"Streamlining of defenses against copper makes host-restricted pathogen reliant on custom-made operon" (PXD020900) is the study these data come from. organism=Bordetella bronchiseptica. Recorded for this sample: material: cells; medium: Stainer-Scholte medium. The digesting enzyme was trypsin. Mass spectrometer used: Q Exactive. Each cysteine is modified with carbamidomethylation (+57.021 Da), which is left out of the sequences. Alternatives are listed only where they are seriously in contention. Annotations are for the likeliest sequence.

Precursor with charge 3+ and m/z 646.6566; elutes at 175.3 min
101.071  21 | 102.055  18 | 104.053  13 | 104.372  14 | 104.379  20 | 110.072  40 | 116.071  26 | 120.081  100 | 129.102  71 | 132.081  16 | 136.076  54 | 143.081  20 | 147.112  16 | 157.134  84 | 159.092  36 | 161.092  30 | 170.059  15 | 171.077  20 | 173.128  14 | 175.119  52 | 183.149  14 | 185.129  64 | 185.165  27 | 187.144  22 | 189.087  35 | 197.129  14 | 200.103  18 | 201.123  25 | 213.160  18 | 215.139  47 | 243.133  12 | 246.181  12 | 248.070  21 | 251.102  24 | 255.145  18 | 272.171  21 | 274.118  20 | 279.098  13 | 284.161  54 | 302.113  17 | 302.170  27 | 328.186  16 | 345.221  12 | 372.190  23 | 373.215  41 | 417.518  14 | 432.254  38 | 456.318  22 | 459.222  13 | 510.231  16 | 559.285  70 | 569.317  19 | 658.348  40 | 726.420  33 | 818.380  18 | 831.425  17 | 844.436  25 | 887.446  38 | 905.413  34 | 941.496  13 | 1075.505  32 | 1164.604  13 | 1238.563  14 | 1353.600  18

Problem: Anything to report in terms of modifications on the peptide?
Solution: None.

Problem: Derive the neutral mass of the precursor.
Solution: Subtract 1.00728 from the m/z and multiply the result by 3: 1936.948 Da.

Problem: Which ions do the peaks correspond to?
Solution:
  175.12 y1 +R
  345.22 y3 +VA
  432.25 y4 +S
  569.32 y5 +H
  887.45 y8 +GNF
  1075.51 y10 +GM
  1238.56 y11 +Y
  1353.60 y12 +D
  189.09 b2 +ST
  302.17 b3 +I
  373.22 b4 +A
  171.08 b2-H2O
  284.16 b3-H2O
  161.09 a2
  328.19 IVD internal
  104.05 M immonium
  110.07 H immonium
  120.08 F immonium
  136.08 Y immonium

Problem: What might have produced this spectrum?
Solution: STIAIVDYGMGNFHSVAR - very high